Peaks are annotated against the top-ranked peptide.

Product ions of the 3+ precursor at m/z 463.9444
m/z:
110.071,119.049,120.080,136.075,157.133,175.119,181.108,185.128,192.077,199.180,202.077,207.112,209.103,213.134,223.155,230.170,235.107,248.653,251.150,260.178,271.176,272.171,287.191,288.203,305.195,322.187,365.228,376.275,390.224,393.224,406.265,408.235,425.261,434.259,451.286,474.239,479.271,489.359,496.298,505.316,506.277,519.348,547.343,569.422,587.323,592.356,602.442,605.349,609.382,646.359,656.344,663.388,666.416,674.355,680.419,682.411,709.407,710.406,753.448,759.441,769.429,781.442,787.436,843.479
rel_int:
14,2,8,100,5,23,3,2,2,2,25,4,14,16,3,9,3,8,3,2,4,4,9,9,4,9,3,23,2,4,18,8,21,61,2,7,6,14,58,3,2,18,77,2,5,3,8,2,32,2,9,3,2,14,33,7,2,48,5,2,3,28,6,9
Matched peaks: 175.119 [y1 +R], 288.203 [y2 +I], 425.261 [y3 +H], 213.134 [y3 2+], 496.298 [y4 +A], 248.653 [y4 2+], 609.382 [y5 +I], 305.195 [y5 2+], 680.419 [y6 +A], 843.479 [y7 +Y], 287.191 [b1 +[TMT6plex]-G], 434.259 [b2 +F], 547.343 [b3 +I], 710.406 [b4 +Y], 781.442 [b5 +A], 271.176 [y2-NH3], 408.235 [y3-NH3], 479.271 [y4-NH3], 592.356 [y5-NH3], 663.388 [y6-NH3], 406.265 [a2], 519.348 [a3], 682.411 [a4], 753.448 [a5], 157.133 [int. AI-CO], 181.108 [int. AH-CO], 185.128 [int. AI], 207.112 [int. YA-CO], 209.103 [int. AH], 223.155 [int. HI-CO], 235.107 [int. YA], 251.150 [int. HI], 322.187 [int. IAH], 393.224 [int. AIAH], 110.071 [immonium H], 120.080 [immonium F], 136.075 [immonium Y], 230.170 [cleaved tag]
ID: [TMT6plex]-GFIYAIAHIR
Match probability: 0.99
Alternatives: none
Monoisotopic mass: 1388.8131 Da | Observed mass: 1388.811 Da | Order taken from the database: none

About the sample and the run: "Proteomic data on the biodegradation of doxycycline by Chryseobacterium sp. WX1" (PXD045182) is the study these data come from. Sample: Chryseobacterium sp. P567. The sample: strain: WX1; material: cells; time: 24 h; medium: doxycycline degradation medium. The digestion used trypsin. Acquisition details: instrument Orbitrap Exploris 480, fragmentation HCD.